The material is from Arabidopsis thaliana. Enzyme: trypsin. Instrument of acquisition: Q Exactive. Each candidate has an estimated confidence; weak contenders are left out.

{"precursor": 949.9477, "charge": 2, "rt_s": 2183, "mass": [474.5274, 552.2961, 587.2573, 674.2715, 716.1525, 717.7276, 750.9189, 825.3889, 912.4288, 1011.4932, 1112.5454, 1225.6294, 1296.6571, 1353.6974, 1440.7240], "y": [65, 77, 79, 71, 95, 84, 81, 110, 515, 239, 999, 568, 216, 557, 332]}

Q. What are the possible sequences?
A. EAEESGAITVSGSEMFVR
Estimated confidence: 0.99

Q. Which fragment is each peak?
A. y4 552.2961, y7 825.3889, y8 912.4288, y9 1011.4932, y10 1112.5454, y11 1225.6294, y12 1296.6571, y13 1353.6974, y14 1440.7240, b7 674.2715